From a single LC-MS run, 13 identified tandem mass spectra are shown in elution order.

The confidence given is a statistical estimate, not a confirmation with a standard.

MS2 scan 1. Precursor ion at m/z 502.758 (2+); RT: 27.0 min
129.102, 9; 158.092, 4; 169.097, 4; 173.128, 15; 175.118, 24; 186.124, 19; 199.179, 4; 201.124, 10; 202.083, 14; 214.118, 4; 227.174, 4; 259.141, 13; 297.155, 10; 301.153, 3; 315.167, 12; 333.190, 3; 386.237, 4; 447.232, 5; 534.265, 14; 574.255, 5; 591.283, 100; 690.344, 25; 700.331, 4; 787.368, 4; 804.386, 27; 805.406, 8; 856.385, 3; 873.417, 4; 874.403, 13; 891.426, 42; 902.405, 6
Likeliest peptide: ISNVGSNSAR (confident)
Mods: none | Molecular formula: C39H69N15O16 | Explained intensity: 86% | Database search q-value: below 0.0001 | Taxon: Rattus norvegicus | Measured neutral mass: 1003.501 Da
Peak labels:
m/z 158.092: y1-NH3
m/z 173.128: a2
m/z 175.118: y1
m/z 186.124: NV-CO internal
m/z 201.124: b2
m/z 202.083: SN internal
m/z 214.118: NV internal
m/z 297.155: b3-H2O
m/z 301.153: SNV internal
m/z 315.167: b3
m/z 333.190: y3
m/z 447.232: y4
m/z 534.265: y5
m/z 574.255: y6-NH3
m/z 591.283: y6
m/z 690.344: y7
m/z 787.368: y8-NH3
m/z 804.386: y8
m/z 873.417: y9-H2O
m/z 874.403: y9-NH3
m/z 891.426: y9

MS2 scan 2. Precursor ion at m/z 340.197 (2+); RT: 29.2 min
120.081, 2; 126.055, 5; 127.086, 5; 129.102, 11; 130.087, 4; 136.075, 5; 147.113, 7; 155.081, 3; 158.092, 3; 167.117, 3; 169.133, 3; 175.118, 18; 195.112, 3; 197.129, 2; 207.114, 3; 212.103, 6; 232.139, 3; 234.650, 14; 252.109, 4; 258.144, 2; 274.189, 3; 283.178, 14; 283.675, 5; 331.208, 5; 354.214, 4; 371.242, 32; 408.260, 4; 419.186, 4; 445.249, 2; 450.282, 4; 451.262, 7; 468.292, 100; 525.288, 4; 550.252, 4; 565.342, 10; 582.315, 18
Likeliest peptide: GGPPPVR (confident)
Mods: none | Molecular formula: C30H50N10O8 | Explained intensity: 71% | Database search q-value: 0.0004 | Measured neutral mass: 678.379 Da
Peak labels:
m/z 127.086: GP-CO internal
m/z 155.081: GP internal
m/z 158.092: y1-NH3
m/z 167.117: PP-CO internal
m/z 169.133: PV-CO internal
m/z 175.118: y1
m/z 195.112: PP internal
m/z 197.129: PV internal
m/z 212.103: b3
m/z 234.650: y4^2+
m/z 274.189: y2
m/z 283.178: y5^2+
m/z 354.214: y3-NH3
m/z 371.242: y3
m/z 450.282: y4-H2O
m/z 451.262: y4-NH3
m/z 468.292: y4
m/z 565.342: y5

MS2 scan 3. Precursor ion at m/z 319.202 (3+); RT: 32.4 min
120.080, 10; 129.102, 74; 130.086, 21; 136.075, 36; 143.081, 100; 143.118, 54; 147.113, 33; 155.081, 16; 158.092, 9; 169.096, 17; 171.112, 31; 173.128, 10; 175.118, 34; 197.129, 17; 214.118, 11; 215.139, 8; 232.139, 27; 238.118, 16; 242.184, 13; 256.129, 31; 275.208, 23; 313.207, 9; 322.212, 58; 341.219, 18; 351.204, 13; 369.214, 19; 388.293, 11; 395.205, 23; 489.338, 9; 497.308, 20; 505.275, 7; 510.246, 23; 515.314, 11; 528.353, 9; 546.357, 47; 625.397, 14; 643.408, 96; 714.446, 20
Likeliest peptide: VAAAPGTLKK (confident)
Mods: none | Molecular formula: C43H78N12O12 | Explained intensity: 78% | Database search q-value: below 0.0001 | Measured neutral mass: 954.584 Da
Peak labels:
m/z 129.102: y1-H2O
m/z 130.086: y1-NH3
m/z 143.081: AA internal
m/z 143.118: a2
m/z 147.113: y1
m/z 155.081: PG internal
m/z 169.096: AP internal
m/z 171.112: b2
m/z 197.129: TL-H2O internal
m/z 214.118: AAA internal
m/z 215.139: TL internal
m/z 238.118: PGT-H2O internal
m/z 242.184: LK internal
m/z 256.129: PGT internal
m/z 275.208: y2
m/z 313.207: y6-H2O^2+
m/z 322.212: y6^2+
m/z 369.214: PGTL internal
m/z 388.293: y3
m/z 489.338: y4
m/z 497.308: PGTLK internal
m/z 528.353: y5-H2O
m/z 546.357: y5
m/z 625.397: y6-H2O
m/z 643.408: y6
m/z 714.446: y7

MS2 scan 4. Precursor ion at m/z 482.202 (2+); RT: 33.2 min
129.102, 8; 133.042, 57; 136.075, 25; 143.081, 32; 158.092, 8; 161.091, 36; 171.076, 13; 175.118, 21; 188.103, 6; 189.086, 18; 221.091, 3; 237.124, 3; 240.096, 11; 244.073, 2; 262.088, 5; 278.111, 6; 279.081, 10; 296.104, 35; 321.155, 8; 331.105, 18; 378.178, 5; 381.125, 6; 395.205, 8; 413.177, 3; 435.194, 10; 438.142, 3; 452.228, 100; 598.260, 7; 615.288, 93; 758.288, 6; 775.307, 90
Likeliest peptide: STC[+57.0215]YGGYR (confident)
Mods: carbamidomethylation on C3 | Molecular formula: C40H58N12O14S | Explained intensity: 83% | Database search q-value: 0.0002 | Taxon: Rattus norvegicus | Measured neutral mass: 962.389 Da
Peak labels:
m/z 133.042: immonium C(cam)
m/z 136.075: immonium Y
m/z 158.092: y1-NH3
m/z 161.091: a2
m/z 171.076: b2-H2O
m/z 175.118: y1
m/z 189.086: b2
m/z 221.091: YG internal
m/z 244.073: TC[+57.0215]-H2O internal
m/z 262.088: TC[+57.0215] internal
m/z 278.111: YGG internal
m/z 321.155: y2-NH3
m/z 331.105: b3-H2O
m/z 378.178: y3-NH3
m/z 395.205: y3
m/z 435.194: y4-NH3
m/z 438.142: C[+57.0215]YGG internal
m/z 452.228: y4
m/z 598.260: y5-NH3
m/z 615.288: y5
m/z 758.288: y6-NH3
m/z 775.307: y6

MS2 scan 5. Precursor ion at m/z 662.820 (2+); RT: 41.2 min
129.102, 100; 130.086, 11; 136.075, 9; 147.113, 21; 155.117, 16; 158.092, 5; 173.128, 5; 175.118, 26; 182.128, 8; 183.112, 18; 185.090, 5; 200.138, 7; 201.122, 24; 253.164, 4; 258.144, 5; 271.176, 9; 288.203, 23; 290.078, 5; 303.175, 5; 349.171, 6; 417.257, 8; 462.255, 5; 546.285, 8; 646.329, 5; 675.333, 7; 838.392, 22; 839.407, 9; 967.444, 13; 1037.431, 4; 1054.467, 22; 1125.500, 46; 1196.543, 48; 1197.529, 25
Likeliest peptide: KAASEYEEEIR (confident)
Mods: none | Molecular formula: C56H89N15O22 | Explained intensity: 52% | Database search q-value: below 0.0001 | Taxon: Rattus norvegicus | Measured neutral mass: 1323.625 Da
Peak labels:
m/z 136.075: immonium Y
m/z 158.092: y1-NH3
m/z 175.118: y1
m/z 182.128: b2-H2O
m/z 183.112: b2-NH3
m/z 200.138: b2
m/z 253.164: b3-H2O
m/z 271.176: b3
m/z 288.203: y2
m/z 546.285: y4
m/z 675.333: y5
m/z 838.392: y6
m/z 967.444: y7
m/z 1037.431: b9
m/z 1054.467: y8
m/z 1125.500: y9
m/z 1196.543: y10

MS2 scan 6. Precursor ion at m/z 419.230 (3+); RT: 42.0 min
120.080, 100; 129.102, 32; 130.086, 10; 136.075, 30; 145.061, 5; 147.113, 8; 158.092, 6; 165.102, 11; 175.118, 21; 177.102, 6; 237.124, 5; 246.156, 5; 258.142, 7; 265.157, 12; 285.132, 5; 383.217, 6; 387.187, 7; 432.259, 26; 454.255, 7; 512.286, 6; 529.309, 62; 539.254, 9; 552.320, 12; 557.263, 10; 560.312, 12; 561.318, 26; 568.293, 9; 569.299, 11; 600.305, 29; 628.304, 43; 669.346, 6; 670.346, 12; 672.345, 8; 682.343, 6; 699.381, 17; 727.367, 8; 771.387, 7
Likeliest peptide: RPESSAVPGSLR (fairly confident)
Mods: none | Molecular formula: C52H90N18O18 | Explained intensity: 43% | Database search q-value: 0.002 | Taxon: Rattus norvegicus | Measured neutral mass: 1254.668 Da
Peak labels:
m/z 158.092: y1-NH3
m/z 175.118: y1
m/z 258.142: SAV internal
m/z 265.157: y5^2+
m/z 432.259: y4
m/z 512.286: y5-NH3
m/z 529.309: y5
m/z 539.254: b5-H2O
m/z 557.263: b5
m/z 600.305: a6
m/z 628.304: b6
m/z 699.381: a7
m/z 727.367: b7

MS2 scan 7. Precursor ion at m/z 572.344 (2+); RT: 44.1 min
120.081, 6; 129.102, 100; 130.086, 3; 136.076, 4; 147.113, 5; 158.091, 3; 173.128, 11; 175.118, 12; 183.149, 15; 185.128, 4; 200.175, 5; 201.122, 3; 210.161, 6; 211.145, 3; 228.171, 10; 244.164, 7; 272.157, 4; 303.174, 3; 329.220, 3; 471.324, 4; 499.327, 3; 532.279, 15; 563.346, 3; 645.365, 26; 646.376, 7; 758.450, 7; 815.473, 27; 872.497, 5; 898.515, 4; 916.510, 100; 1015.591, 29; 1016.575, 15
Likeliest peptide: KVTGIITQGAR (confident)
Mods: none | Molecular formula: C49H90N16O15 | Explained intensity: 61% | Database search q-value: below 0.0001 | Taxon: Rattus norvegicus | Measured neutral mass: 1142.673 Da
Peak labels:
m/z 158.091: y1-NH3
m/z 173.128: VT-CO internal
m/z 175.118: y1
m/z 200.175: a2
m/z 201.122: VT internal
m/z 210.161: b2-H2O
m/z 211.145: b2-NH3
m/z 228.171: b2
m/z 303.174: y3
m/z 329.220: b3
m/z 471.324: a5
m/z 499.327: b5
m/z 532.279: y5
m/z 563.346: precursor-H2O^2+
m/z 645.365: y6
m/z 758.450: y7
m/z 815.473: y8
m/z 898.515: y9-H2O
m/z 916.510: y9
m/z 1015.591: y10

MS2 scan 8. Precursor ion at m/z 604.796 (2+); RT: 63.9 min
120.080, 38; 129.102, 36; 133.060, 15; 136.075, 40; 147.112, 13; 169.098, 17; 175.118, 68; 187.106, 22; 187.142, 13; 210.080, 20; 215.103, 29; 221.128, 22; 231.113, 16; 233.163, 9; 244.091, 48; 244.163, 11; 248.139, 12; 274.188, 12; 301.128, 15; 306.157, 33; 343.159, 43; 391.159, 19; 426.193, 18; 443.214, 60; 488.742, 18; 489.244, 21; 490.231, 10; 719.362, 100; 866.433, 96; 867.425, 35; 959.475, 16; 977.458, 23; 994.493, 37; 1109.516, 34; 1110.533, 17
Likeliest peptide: VDQFLYHMR (confident)
Mods: none | Molecular formula: C55H81N15O14S | Explained intensity: 73% | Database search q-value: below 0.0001 | Taxon: Rattus norvegicus | Measured neutral mass: 1207.577 Da
Peak labels:
m/z 120.080: immonium F
m/z 136.075: immonium Y
m/z 175.118: y1
m/z 187.106: a2
m/z 215.103: b2
m/z 244.091: DQ internal
m/z 301.128: YH internal
m/z 306.157: y2
m/z 343.159: b3
m/z 391.159: DQF internal
m/z 426.193: y3-NH3
m/z 443.214: y3
m/z 489.244: y7-NH3^2+
m/z 490.231: b4
m/z 719.362: y5
m/z 866.433: y6
m/z 977.458: y7-NH3
m/z 994.493: y7
m/z 1109.516: y8

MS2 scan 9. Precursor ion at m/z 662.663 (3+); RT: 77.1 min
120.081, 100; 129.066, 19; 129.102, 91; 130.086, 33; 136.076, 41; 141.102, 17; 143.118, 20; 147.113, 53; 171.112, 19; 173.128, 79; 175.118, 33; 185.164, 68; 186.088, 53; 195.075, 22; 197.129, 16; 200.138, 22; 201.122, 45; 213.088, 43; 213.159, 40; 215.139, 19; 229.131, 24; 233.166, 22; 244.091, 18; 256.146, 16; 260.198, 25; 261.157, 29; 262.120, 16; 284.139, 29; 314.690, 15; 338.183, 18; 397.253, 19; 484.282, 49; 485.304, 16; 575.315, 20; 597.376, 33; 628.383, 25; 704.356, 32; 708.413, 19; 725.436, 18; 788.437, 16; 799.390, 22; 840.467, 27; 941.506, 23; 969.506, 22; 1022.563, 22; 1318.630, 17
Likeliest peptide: AGGAPWKPMESAVESNIGGK (fairly confident)
Mods: none | Molecular formula: C86H136N24O28S | Explained intensity: 24% | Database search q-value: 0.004 | Taxon: Rattus norvegicus | Measured neutral mass: 1984.967 Da
Peak labels:
m/z 129.066: b2
m/z 129.102: y1-H2O
m/z 130.086: y1-NH3
m/z 147.113: y1
m/z 186.088: b3
m/z 261.157: y3
m/z 575.315: y6
m/z 704.356: y7
m/z 1318.630: y13

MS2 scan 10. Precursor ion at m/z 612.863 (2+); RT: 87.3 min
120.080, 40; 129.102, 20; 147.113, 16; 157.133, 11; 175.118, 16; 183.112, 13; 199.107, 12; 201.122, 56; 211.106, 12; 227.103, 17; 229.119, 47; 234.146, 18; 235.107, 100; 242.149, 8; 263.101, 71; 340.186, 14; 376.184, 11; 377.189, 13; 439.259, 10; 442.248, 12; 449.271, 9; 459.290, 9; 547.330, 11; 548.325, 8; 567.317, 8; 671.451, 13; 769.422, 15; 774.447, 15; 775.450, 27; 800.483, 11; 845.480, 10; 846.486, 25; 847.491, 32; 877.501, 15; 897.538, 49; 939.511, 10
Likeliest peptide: EVVPELVQLAK (confident)
Mods: none | Molecular formula: C56H97N13O17 | Explained intensity: 33% | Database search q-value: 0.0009 | Measured neutral mass: 1223.711 Da
Peak labels:
m/z 129.102: y1-H2O
m/z 147.113: y1
m/z 201.122: a2
m/z 211.106: b2-H2O
m/z 229.119: b2
m/z 340.186: PEL internal
m/z 449.271: y8^2+
m/z 459.290: y4
m/z 671.451: y6
m/z 800.483: y7
m/z 897.538: y8

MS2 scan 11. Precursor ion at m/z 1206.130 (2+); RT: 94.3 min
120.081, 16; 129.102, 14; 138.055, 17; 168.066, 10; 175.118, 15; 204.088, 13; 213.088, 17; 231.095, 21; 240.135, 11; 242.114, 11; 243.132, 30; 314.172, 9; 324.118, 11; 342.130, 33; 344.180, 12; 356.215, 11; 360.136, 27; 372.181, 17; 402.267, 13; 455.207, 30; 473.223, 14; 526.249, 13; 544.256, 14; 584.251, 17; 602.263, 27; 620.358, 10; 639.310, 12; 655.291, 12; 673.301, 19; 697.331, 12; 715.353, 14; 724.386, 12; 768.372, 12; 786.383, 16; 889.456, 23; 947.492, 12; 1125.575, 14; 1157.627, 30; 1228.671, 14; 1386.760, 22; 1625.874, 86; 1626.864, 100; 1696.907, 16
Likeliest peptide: ETELELAPAAGTAPLSETEVALAK (fairly confident)
Mods: none | Molecular formula: C105H175N25O39 | Explained intensity: 71% | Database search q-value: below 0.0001 | Taxon: Rattus norvegicus | Measured neutral mass: 2410.245 Da
Peak labels:
m/z 129.102: y1-H2O
m/z 213.088: b2-H2O
m/z 231.095: b2
m/z 240.135: APA internal
m/z 243.132: EL internal
m/z 342.130: b3-H2O
m/z 344.180: TEL internal
m/z 356.215: LEL internal
m/z 360.136: b3
m/z 402.267: y4
m/z 455.207: b4-H2O
m/z 473.223: b4
m/z 584.251: b5-H2O
m/z 602.263: b5
m/z 697.331: b6-H2O
m/z 715.353: b6
m/z 768.372: b7-H2O
m/z 786.383: b7
m/z 947.492: y9
m/z 1157.627: y11
m/z 1228.671: y12
m/z 1386.760: y14
m/z 1625.874: y17
m/z 1626.864: y17 M+1
m/z 1696.907: y18

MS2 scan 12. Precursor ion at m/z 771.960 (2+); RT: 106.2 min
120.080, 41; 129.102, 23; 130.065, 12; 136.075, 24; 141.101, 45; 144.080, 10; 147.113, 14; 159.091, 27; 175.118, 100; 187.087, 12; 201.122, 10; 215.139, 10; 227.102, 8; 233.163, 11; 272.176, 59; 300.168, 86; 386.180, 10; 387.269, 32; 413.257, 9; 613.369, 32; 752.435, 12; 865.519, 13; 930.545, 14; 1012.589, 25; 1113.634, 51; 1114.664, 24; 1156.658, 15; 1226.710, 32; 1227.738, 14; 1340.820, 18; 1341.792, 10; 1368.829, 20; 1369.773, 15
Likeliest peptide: IWITFLRPELVR (fairly confident)
Mods: none | Molecular formula: C75H119N19O16 | Explained intensity: 70% | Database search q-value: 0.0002 | Measured neutral mass: 1541.905 Da
Peak labels:
m/z 120.080: immonium F
m/z 159.091: immonium W
m/z 175.118: y1
m/z 215.139: IT internal
m/z 227.102: PE internal
m/z 272.176: a2
m/z 300.168: b2
m/z 387.269: y3
m/z 413.257: b3
m/z 613.369: y5
m/z 752.435: y6-NH3
m/z 865.519: y7-NH3
m/z 930.545: b7
m/z 1012.589: y8-NH3
m/z 1113.634: y9-NH3
m/z 1156.658: b9
m/z 1226.710: y10-NH3
m/z 1368.829: b11

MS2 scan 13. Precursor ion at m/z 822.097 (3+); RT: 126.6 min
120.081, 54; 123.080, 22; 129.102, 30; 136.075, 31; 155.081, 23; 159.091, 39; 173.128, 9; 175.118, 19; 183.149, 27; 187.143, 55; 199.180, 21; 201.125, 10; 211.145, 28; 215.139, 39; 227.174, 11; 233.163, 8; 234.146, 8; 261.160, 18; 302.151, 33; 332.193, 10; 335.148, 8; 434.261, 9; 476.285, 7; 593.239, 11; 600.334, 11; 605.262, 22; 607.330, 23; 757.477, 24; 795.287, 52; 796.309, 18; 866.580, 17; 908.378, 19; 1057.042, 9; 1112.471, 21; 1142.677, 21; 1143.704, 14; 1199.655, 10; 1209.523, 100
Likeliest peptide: TLSLKPLLFEIPGFLSDEEC[+57.0215]R (confident)
Mods: carbamidomethylation on C20 | Molecular formula: C112H178N26O34S | Explained intensity: 73% | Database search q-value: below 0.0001 | Taxon: Rattus norvegicus | Measured neutral mass: 2463.269 Da
Peak labels:
m/z 120.081: immonium F
m/z 155.081: PG internal
m/z 173.128: LS-CO internal
m/z 175.118: y1
m/z 183.149: PL-CO internal
m/z 187.143: a2
m/z 199.180: LL-CO internal
m/z 201.125: LS internal
m/z 211.145: PL internal
m/z 215.139: b2
m/z 227.174: LL internal
m/z 233.163: LF-CO internal
m/z 261.160: LF internal
m/z 302.151: PGF internal
m/z 335.148: y2
m/z 593.239: y4
m/z 600.334: PLLFE internal
m/z 605.262: y10^2+
m/z 795.287: y6
m/z 866.580: b8
m/z 908.378: y7
m/z 1057.042: b19-NH3^2+
m/z 1112.471: y9
m/z 1142.677: b10
m/z 1209.523: y10

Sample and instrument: Derived from Rattus norvegicus. The proteins were cleaved with trypsin. Instrument = Q Exactive.